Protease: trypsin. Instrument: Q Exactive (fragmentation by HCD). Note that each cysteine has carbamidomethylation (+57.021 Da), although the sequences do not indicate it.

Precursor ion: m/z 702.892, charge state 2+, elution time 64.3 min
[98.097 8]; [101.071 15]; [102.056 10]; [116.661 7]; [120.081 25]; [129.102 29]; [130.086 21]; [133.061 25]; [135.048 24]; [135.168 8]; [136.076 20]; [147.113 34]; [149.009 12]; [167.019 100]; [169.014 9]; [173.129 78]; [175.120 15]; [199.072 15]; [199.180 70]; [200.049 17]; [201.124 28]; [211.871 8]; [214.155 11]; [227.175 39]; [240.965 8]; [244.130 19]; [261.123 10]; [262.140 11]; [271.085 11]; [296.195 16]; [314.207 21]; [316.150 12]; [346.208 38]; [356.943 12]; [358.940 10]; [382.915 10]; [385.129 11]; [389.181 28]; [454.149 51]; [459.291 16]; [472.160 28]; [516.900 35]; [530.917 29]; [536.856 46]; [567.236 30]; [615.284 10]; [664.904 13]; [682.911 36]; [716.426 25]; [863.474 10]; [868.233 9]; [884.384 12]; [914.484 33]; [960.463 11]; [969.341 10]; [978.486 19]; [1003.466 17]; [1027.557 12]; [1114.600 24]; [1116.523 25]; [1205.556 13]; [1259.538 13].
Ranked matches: {"LLSLDM[Oxidation]GSLIAGAK": "very likely", "LISLDM[Oxidation]GSLLAGAK": "long shot"}
Formula: C61H109N15O20S
Theoretical neutral mass: 1403.7694 Da
Matched intensity: 29%
Bonds covered: 7 of 13
Precursor neutral mass: 1403.769 Da
Stretches of unproven order: D5-M6, G7-L9, A11-A13
Peak identities for the leading candidate: y1 147.113, y4 346.208, y5 459.291, y8 716.426, y10 978.486, b2 227.175, b3 314.207, y1-H2O 129.102, y1-NH3 130.086, y2-NH3 201.124, y12-CH4SO 1114.600, b3-H2O 296.195, a2 199.180, int(SLD) 316.150